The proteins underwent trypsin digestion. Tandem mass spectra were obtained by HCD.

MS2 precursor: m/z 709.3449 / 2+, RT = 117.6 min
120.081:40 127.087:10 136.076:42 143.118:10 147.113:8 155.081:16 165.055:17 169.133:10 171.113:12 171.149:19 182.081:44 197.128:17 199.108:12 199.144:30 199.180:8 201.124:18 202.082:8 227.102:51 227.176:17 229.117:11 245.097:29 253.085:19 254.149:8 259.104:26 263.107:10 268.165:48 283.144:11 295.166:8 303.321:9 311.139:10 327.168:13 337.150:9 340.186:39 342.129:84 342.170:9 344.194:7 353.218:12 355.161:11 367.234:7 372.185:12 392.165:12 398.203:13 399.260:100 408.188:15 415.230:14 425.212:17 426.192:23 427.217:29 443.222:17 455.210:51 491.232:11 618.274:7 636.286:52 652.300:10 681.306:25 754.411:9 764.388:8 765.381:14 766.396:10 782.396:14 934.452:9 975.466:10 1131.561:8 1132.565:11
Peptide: SNGLAPEIPEDLY
ID confidence: 99%
Formula: C63H96N14O23; Theoretical neutral mass: 1416.6773 Da; Precursor error: -1.4 ppm; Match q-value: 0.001; Species: Candida albicans; Precursor neutral mass: 1416.675 Da
Ion assignments: 182.081 [y1]; 295.166 [y2]; 636.286 [y5]; 975.466 [y8]; 202.082 [b2]; 259.104 [b3]; 372.185 [b4]; 443.222 [b5]; 782.396 [b8]; 618.274 [y5-H2O]; 355.161 [b4-NH3]; 425.212 [b5-H2O]; 426.192 [b5-NH3]; 652.300 [b7-NH3]; 764.388 [b8-H2O]; 765.381 [b8-NH3]; 344.194 [a4]; 415.230 [a5]; 754.411 [a8]; 340.186 [PEI internal]; 342.129 [PED internal]; 455.210 [IPED internal]; 681.306 [PEIPED internal]; 136.076 [imm Y]